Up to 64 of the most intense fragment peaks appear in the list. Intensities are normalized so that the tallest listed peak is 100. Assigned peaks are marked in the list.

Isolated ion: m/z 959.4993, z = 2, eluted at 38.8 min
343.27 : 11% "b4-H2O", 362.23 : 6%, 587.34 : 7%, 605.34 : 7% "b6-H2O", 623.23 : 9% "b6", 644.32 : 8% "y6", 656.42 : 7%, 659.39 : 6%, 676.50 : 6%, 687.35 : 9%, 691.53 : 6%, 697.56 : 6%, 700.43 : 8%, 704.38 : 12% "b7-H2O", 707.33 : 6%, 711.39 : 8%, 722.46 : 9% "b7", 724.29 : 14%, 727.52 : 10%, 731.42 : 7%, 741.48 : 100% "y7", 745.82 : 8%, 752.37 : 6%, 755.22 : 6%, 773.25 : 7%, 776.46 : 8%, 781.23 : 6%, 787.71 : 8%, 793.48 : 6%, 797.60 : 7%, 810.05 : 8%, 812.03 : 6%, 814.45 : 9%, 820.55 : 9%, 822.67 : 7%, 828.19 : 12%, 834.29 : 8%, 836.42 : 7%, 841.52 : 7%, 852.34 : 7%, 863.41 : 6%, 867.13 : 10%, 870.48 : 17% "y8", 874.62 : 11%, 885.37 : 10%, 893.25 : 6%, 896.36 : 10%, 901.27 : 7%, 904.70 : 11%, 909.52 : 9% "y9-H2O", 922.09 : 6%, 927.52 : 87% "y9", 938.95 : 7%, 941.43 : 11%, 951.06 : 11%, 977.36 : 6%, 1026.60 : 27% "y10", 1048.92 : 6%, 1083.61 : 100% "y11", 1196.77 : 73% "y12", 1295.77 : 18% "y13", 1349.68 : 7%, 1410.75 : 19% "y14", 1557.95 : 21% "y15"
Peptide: SSSVFDVLGVGEPPTAISR [0.99]
Modifications: none; Formula: C84H136N22O29; Monoisotopic mass: 1916.9844 Da; Bonds covered: 10 of 18; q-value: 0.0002; Order not shown by the fragments: S1-V4, P14-R19

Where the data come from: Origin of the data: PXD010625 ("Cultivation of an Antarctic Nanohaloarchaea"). Sample details: run type: fraction series; organism: Candidatus Nanohaloarchaeum antarcticus with Halorubrum lacusprofundi (enrichment co-culture); material: cells (whole cell protein extract); extract: SDS-PAGE gel slice, in-gel trypsin digest; fraction: gel slice 95-175 kDa. Enzyme: trypsin. The instrument in this experiment was Orbitrap Fusion Lumos. Low-resolution MS/MS; allow 0.5 m/z on fragment masses.